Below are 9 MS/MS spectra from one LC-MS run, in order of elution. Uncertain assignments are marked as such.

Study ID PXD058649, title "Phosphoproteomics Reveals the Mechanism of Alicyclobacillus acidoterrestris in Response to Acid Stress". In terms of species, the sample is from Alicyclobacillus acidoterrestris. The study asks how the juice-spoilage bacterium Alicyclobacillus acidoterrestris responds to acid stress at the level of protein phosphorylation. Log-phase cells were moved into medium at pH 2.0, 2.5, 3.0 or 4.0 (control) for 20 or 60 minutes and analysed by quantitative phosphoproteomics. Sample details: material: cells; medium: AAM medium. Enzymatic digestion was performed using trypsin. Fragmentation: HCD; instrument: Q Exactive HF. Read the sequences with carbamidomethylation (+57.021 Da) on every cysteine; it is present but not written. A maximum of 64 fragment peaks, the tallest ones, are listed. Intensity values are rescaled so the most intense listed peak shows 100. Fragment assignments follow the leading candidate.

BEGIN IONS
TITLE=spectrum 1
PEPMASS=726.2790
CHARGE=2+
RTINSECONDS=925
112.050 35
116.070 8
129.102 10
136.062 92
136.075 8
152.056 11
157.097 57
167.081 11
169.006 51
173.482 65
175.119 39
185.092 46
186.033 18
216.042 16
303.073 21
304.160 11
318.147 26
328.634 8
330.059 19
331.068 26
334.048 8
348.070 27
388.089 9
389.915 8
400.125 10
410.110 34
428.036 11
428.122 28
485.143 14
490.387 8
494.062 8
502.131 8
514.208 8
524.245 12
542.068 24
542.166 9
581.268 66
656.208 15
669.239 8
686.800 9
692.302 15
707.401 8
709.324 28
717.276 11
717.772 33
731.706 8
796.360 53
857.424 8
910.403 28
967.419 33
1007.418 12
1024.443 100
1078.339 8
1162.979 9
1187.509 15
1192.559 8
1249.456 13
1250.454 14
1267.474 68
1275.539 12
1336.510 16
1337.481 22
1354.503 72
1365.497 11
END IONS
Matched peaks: 175.119 y1 +R, 304.160 y2 +E, 524.245 y4 +GY, 581.268 y5 +G, 709.324 y6 +Q, 796.360 y7 +S, 910.403 y8 +N, 967.419 y9 +G, 1024.443 y10 +G, 1267.474 y11 +Y[Phospho], 1354.503 y12 +S, 185.092 b2 +PS, 428.122 b3 +Y[Phospho], 485.143 b4 +G, 542.166 b5 +G, 656.208 b6 +N, 692.302 y6-NH3, 1007.418 y10-NH3, 1249.456 y11-H2O, 1250.454 y11-NH3, 1336.510 y12-H2O, 1337.481 y12-NH3, 669.239 y12-NH3++, 167.081 b2-H2O, 410.110 b3-H2O, 157.097 a2, 400.125 a3, 717.276 precursor-H2O++, 717.772 precursor-NH3++, 303.073 int. SY[Phospho]-CO, 331.068 int. SY[Phospho], 388.089 int. SY[Phospho]G, 136.075 imm. Y, 216.042 imm. Y(ph)
Best match: PSY[Phospho]GGNSQGGYER [secure]

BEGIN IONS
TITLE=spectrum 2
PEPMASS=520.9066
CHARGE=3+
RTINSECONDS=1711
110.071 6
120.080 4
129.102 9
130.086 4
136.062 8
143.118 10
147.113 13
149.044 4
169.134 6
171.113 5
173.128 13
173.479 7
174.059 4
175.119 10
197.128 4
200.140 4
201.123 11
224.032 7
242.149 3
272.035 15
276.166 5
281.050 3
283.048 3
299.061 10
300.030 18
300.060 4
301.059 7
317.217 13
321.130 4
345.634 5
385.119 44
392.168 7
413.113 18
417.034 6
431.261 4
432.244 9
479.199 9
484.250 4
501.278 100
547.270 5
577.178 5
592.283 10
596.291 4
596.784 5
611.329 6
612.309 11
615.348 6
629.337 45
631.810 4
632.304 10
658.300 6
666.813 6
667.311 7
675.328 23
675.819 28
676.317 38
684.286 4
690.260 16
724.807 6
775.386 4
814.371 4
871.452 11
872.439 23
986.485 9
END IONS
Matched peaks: 147.113 y1 +K, 317.217 y3 +GI, 431.261 y4 +N, 675.328 y6 +ED, 871.452 y8 +PV, 201.123 b2 +IS, 690.260 b6, 345.634 b6++, 129.102 y1-H2O, 130.086 y1-NH3, 658.300 y6-NH3, 484.250 y9-H2O++, 596.291 y11-H3PO4++, 631.810 y12-H3PO4++, 592.283 b6-H3PO4, 173.128 a2, 110.071 imm. H
Best match: ISAS[Phospho]HNPVEDNGIK [secure]

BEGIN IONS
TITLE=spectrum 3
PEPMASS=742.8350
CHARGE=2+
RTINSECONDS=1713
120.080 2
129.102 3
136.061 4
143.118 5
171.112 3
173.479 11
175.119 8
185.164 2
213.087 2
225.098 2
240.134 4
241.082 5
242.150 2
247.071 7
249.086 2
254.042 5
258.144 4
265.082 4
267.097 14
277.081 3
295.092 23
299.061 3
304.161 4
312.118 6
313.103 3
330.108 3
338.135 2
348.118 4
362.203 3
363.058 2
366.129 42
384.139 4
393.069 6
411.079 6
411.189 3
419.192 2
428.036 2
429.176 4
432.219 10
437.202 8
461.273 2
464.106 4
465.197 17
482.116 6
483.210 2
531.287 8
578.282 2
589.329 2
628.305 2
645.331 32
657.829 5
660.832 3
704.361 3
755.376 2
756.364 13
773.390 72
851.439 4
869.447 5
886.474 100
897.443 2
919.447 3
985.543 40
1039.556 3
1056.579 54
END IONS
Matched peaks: 175.119 y1 +R, 304.161 y2 +E, 432.219 y3 +Q, 531.287 y4 +V, 645.331 y5 +N, 773.390 y6 +Q, 886.474 y7 +I, 985.543 y8 +V, 1056.579 y9 +A, 628.305 y5-NH3, 755.376 y6-H2O, 756.364 y6-NH3, 869.447 y7-NH3, 1039.556 y9-NH3, 330.108 b3-H3PO4, 143.118 int. AV-CO, 171.112 int. AV, 242.150 int. IQ
Best match: MS[Phospho]EAVIQNVQER as its M+1 isotope [secure]

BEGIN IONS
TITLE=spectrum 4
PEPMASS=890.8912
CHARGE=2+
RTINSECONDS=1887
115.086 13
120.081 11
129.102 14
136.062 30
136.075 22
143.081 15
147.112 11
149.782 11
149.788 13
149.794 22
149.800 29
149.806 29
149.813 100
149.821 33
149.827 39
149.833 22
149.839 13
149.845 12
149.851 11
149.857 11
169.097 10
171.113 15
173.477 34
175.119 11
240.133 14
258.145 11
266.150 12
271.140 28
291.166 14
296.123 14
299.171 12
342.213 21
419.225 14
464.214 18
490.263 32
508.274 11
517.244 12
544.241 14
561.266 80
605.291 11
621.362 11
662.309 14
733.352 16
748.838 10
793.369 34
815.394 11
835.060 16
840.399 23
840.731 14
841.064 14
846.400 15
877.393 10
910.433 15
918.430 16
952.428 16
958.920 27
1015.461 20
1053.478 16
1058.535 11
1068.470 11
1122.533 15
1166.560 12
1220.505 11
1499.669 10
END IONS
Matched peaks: 296.123 y2 +YN, 464.214 y4 +PA, 561.266 y5 +P, 143.081 b2 +AA, 271.140 b4 +AG, 517.244 b6 +VM[Oxidation], 1220.505 b12, 544.241 y5-NH3, 952.428 y9-H3PO4, 1053.478 y10-H3PO4, 1166.560 y11-H3PO4, 1122.533 b12-H3PO4, 115.086 a2, 266.150 int. PPA, 299.171 int. AAGV, 136.075 imm. Y
Best match: AAAGVM[Oxidation]ITAS[Phospho]HNPPAYN [probable] / AAAGVM[Oxidation]IT[Phospho]ASHNPPAYN [outside chance]
Too few site-determining ions to place the modification firmly.

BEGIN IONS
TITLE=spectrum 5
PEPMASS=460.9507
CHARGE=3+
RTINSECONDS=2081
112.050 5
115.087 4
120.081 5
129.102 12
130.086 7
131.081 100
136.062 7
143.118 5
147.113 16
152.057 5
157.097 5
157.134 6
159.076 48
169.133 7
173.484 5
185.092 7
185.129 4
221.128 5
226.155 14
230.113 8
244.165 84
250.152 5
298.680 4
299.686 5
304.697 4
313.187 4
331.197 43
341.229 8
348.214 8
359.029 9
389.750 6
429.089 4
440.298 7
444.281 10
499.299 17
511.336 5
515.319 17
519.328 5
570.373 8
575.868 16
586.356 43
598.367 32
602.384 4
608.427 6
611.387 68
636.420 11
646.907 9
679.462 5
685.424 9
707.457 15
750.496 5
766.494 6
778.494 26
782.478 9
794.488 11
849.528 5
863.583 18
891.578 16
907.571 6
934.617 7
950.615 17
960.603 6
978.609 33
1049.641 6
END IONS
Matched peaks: 147.113 y1 +K, 244.165 y2 +P, 331.197 y3 +S, 444.281 y4 +I, 515.319 y5 +A, 586.356 y6 +A, 685.424 y7 +V, 782.478 y8 +P, 519.328 y10++ +RV, 575.868 y11++ +I, 611.387 y12++ +A, 646.907 y13++ +A, 159.076 b2 +SA, 230.113 b3 +A, 499.299 b5 +IR, 250.152 b5++, 598.367 b6 +V, 299.686 b6++, 348.214 b7++ +P, 794.488 b8 +V, 1049.641 b11 +AAI, 129.102 y1-H2O, 130.086 y1-NH3, 226.155 y2-H2O, 313.187 y3-H2O, 157.097 y3-H2O++, 602.384 y12-H2O++, 131.081 a2, 570.373 a6, 766.494 a8, 157.134 int. AI-CO, 185.092 int. SP, 185.129 int. AI, 341.229 int. AIR, 440.298 int. AIRV
Best match: SAAIRVPVAAISPK as its M+1 isotope [secure]

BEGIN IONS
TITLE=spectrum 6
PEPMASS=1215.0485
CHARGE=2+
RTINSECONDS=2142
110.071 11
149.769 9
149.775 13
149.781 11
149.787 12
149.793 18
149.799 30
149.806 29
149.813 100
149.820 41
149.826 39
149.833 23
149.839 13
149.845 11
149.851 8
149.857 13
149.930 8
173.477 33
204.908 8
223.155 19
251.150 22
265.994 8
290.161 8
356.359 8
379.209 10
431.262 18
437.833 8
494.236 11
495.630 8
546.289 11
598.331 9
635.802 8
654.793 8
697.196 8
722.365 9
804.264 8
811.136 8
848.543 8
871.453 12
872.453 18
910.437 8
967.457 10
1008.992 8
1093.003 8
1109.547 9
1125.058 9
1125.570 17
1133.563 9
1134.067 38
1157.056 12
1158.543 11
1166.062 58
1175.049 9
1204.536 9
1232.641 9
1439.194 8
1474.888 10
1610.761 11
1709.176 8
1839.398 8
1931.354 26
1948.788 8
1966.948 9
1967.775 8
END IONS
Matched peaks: 431.262 y4, 546.289 y5 +D, 871.453 y8 +PVE, 251.150 b2 +HL, 379.209 b4 +GA, 494.236 b5 +D, 1610.761 y15-H3PO4, 290.161 b3-H2O, 1093.003 b22-H3PO4++, 223.155 a2, 1166.062 precursor-H3PO4++, 110.071 imm. H
Best match: HLGADAGVM[Oxidation]IS[Phospho]ASHN[Deamidated]PVEDNGIK [outside chance] / HLGADAGVM[Oxidation]ISAS[Phospho]HNPVEDNGIK as its M+1 isotope [outside chance] / HLGADAGVM[Oxidation]IS[Phospho]ASHNPVEDNGIK as its M+1 isotope [outside chance]

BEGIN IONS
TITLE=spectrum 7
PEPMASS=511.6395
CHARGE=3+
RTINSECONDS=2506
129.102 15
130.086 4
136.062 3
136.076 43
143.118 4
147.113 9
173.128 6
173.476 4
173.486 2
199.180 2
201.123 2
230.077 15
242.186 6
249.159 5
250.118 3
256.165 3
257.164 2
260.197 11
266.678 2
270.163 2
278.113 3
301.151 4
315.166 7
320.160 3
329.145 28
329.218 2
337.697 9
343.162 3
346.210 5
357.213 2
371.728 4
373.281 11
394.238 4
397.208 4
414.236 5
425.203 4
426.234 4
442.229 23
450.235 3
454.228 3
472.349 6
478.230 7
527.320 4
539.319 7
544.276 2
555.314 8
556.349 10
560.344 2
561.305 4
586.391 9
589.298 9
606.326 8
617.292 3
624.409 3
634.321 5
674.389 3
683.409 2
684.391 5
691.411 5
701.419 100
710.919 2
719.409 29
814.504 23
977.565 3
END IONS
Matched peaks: 147.113 y1 +K, 260.197 y2 +I, 373.281 y3 +L, 472.349 y4 +V, 586.391 y5 +N, 701.419 y6 +N[Deamidated], 814.504 y7 +L, 977.565 y8 +Y, 242.186 b2 +IK, 329.218 b3 +S, 556.349 b5 +LN, 719.409 b6 +Y, 129.102 y1-H2O, 130.086 y1-NH3, 684.391 y6-NH3, 539.319 b5-NH3, 270.163 b5-NH3++, 691.411 a6, 173.128 int. SL-CO, 201.123 int. SL, 230.077 int. N[Deamidated]N, 250.118 int. NY-CO, 278.113 int. NY, 315.166 int. SLN, 329.145 int. N[Deamidated]NV, 343.162 int. LN[Deamidated]N, 442.229 int. LN[Deamidated]NV, 478.230 int. SLNY, 136.076 imm. Y
Best match: IKSLNYLN[Deamidated]NVLIK [probable]

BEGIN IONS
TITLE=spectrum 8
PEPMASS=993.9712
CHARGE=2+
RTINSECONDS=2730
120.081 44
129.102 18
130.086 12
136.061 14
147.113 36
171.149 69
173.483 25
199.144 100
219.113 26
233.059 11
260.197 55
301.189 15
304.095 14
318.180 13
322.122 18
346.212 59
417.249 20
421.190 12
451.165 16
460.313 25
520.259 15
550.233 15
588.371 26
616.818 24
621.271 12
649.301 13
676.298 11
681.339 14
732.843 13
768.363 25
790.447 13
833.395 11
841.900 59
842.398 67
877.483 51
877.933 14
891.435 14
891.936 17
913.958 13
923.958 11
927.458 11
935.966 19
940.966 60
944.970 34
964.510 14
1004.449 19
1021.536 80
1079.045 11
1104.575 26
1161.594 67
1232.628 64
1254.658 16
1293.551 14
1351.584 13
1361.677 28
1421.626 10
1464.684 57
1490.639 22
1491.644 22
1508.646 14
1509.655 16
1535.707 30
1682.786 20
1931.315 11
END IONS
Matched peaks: 147.113 y1 +K, 260.197 y2 +L, 460.313 y4 +SI, 588.371 y6 +GA, 790.447 y8 +AM, 877.483 y9 +S, 964.510 y10 +S, 1021.536 y11 +G, 199.144 b2 +VV, 346.212 b3 +F, 417.249 b4 +A, 129.102 y1-H2O, 130.086 y1-NH3, 171.149 a2, 318.180 int. VFA, 120.081 imm. F
Best match: VVFACEAGMGSSAMGASILK as its M+1 isotope [secure]

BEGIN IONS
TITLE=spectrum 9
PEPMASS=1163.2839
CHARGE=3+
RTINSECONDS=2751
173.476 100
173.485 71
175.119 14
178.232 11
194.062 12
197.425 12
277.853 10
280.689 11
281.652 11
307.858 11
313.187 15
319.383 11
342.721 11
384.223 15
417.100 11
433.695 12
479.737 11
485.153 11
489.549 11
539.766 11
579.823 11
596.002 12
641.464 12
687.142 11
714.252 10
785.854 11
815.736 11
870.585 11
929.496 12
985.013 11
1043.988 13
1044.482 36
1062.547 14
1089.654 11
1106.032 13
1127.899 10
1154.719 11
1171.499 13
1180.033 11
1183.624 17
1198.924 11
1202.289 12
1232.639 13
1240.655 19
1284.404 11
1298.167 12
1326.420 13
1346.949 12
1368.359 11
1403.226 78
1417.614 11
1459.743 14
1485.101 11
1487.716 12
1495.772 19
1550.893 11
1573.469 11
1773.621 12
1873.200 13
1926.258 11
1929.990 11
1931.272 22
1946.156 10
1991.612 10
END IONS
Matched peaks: 175.119 y1 +R, 1183.624 y22++, 1240.655 y23++ +N, 1298.167 y24++ +D, 1403.226 y26++ +PL, 1495.772 y28++ +GQ, 313.187 b3 +VVN, 384.223 b4 +A, 1929.990 b19-H2O
Best match: VVNALGQPLDNNGPIQTDTYRPVESPAPGVIVR as its M+1 isotope [probable]